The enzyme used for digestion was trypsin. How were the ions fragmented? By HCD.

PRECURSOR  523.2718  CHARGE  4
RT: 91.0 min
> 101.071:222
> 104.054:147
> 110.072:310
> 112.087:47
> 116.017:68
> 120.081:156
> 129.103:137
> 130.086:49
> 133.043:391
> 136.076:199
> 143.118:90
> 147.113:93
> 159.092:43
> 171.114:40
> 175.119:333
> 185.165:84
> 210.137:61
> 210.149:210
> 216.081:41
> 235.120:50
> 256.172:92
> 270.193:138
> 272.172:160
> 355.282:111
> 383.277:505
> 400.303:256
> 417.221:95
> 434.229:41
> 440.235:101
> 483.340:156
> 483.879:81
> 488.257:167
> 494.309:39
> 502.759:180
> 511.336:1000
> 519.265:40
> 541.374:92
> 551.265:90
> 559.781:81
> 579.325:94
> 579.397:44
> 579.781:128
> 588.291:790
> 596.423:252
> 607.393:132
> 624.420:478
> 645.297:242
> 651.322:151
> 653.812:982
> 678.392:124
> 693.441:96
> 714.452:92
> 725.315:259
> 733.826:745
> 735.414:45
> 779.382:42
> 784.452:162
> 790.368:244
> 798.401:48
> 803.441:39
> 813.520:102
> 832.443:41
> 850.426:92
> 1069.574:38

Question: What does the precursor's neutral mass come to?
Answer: Evaluating 4 × (m/z − 1.00728) gives 2089.058 Da.

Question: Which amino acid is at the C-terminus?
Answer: R, that is, arginine.

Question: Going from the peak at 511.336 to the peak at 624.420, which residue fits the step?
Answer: Measured gap 113.084 versus residue mass 113.084: a match to leucine or isoleucine (L/I).

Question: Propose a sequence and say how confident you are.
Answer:
1. RILQLC[Carbamidomethyl]MGNHELYMRR 99%

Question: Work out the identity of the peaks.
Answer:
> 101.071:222 imm Q
> 104.054:147 imm M
> 110.072:310 imm H
> 112.087:47 imm R-NH3
> 116.017:68 unassigned
> 120.081:156 unassigned
> 129.103:137 unassigned
> 130.086:49 unassigned
> 133.043:391 imm C(cam)
> 136.076:199 imm Y
> 143.118:90 unassigned
> 147.113:93 unassigned
> 159.092:43 unassigned
> 171.114:40 unassigned
> 175.119:333 y1
> 185.165:84 unassigned
> 210.137:61 unassigned
> 210.149:210 unassigned
> 216.081:41 unassigned
> 235.120:50 unassigned
> 256.172:92 b4++
> 270.193:138 b2
> 272.172:160 unassigned
> 355.282:111 a3
> 383.277:505 b3
> 400.303:256 unassigned
> 417.221:95 unassigned
> 434.229:41 y6++
> 440.235:101 unassigned
> 483.340:156 a4
> 483.879:81 unassigned
> 488.257:167 unassigned
> 494.309:39 b4-NH3
> 502.759:180 y7++
> 511.336:1000 b4
> 519.265:40 unassigned
> 541.374:92 unassigned
> 551.265:90 y8-NH3++
> 559.781:81 y8++
> 579.325:94 unassigned
> 579.397:44 unassigned
> 579.781:128 y9-NH3++
> 588.291:790 y9++
> 596.423:252 a5
> 607.393:132 b5-NH3
> 624.420:478 b5
> 645.297:242 y10-NH3++
> 651.322:151 unassigned
> 653.812:982 y10++
> 678.392:124 unassigned
> 693.441:96 unassigned
> 714.452:92 unassigned
> 725.315:259 y11-NH3++
> 733.826:745 y11++
> 735.414:45 unassigned
> 779.382:42 unassigned
> 784.452:162 b6
> 790.368:244 y12++
> 798.401:48 unassigned
> 803.441:39 unassigned
> 813.520:102 unassigned
> 832.443:41 unassigned
> 850.426:92 y6-NH3
> 1069.574:38 unassigned

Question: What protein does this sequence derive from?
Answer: Ezrin (EZR, P15311), residues 279 to 294.

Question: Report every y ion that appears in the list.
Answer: y1, y6, y7, y8, y9, y10, y11 and y12.